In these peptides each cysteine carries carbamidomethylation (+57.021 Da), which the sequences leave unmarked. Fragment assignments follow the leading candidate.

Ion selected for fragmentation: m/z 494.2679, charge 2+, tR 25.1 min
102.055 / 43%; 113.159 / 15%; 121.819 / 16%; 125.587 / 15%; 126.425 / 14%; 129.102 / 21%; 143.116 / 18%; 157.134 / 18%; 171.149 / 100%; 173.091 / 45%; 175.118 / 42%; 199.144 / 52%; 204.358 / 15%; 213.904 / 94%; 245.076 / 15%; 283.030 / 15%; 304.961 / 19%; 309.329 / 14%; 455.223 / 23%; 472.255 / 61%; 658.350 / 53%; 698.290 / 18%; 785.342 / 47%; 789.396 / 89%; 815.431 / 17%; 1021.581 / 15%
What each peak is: imm. E 102.055; a2+ 171.149; y1+ 175.118; b2+ 199.144; y4-NH3+ 455.223; y4+ 472.255; y6+ 658.350; y7+ 789.396
Matches:
  VVMSVPAER, 99%
Molecular formula: C42H74N12O13S
Theoretical neutral mass: 986.5219 Da
Precursor mass error: -0.7 ppm
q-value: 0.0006
Taxon: Mycobacterium tuberculosis
Measured neutral mass: 986.521 Da

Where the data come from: The origin of the sample is Mycobacterium tuberculosis. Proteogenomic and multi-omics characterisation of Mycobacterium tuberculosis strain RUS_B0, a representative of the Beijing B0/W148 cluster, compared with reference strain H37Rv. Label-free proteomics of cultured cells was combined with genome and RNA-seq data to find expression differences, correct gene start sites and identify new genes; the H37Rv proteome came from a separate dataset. Conditions of this sample: material: cells; medium: Middlebrook 7H9 with OADC; extract: whole-cell lysate, in-gel trypsin digest. Digestion: trypsin. Instrument of acquisition: Q Exactive.